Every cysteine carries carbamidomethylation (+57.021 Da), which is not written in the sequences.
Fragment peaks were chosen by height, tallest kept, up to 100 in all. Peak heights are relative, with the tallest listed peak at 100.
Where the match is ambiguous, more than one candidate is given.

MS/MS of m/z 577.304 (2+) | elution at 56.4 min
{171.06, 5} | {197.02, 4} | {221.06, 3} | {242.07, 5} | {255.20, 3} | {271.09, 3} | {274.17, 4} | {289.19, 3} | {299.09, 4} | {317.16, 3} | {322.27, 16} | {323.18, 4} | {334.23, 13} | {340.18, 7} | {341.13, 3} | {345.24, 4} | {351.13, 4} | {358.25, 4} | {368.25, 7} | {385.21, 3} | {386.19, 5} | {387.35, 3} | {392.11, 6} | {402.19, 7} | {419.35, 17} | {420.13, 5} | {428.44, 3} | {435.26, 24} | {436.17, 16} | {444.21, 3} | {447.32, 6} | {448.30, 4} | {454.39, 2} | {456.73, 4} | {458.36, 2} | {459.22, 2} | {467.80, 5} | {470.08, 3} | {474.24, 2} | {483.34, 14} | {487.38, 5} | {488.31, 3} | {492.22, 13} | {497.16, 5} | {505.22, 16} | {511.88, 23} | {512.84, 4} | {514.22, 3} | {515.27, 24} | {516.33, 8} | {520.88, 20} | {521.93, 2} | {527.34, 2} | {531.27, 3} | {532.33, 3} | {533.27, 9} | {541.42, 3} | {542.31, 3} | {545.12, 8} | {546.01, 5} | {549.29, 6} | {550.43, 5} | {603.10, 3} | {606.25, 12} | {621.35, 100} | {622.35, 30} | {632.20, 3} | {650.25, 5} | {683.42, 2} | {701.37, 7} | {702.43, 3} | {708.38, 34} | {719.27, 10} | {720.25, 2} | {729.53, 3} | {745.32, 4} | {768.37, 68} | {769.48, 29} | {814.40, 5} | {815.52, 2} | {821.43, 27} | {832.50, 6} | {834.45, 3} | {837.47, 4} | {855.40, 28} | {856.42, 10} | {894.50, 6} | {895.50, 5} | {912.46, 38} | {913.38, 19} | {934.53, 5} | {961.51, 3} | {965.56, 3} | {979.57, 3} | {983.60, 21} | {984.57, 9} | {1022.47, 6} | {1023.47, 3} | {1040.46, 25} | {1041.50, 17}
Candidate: IGAGSFGEIFR
P(correct): 99%
Molecular formula: C53H80N14O15
Calculated mass: 1152.5928 Da
Annotation: 171.06 -> b2+ | 242.07 -> b3+ | 299.09 -> b4+ | 322.27 -> y2+ | 368.25 -> b5-H2O+ | 386.19 -> b5+ | 419.35 -> y7-H2O++ | 435.26 -> y3+ | 483.34 -> y9-H2O++ | 492.22 -> y9++ | 505.22 -> a6+ | 511.88 -> y10-H2O++ | 515.27 -> b6-H2O+ | 516.33 -> b6-H2O+ M+1 | 520.88 -> y10++ | 533.27 -> b6+ | 621.35 -> y5+ | 622.35 -> y5+ M+1 | 701.37 -> b8-H2O+ | 702.43 -> b8-H2O+ M+1 | 719.27 -> b8+ | 720.25 -> b8+ M+1 | 768.37 -> y6+ | 769.48 -> y6+ M+1 | 814.40 -> b9-H2O+ | 815.52 -> b9-H2O+ M+1 | 832.50 -> b9+ | 837.47 -> y7-H2O+ | 855.40 -> y7+ | 856.42 -> y7+ M+1 | 894.50 -> y8-H2O+ | 912.46 -> y8+ | 913.38 -> y8+ M+1 | 961.51 -> b10-H2O+ | 965.56 -> y9-H2O+ | 979.57 -> b10+ | 983.60 -> y9+ | 984.57 -> y9+ M+1 | 1022.47 -> y10-H2O+ | 1040.46 -> y10+ | 1041.50 -> y10+ M+1

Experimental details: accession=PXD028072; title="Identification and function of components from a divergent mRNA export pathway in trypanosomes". Sample origin: Trypanosoma cruzi Dm28c. Sample conditions: strain: Dm28c; genotype: wild type. Digestion of the proteins employed trypsin. Spectra were acquired on LTQ Orbitrap XL ETD. Fragments were measured at unit resolution, so match them within 0.5 m/z.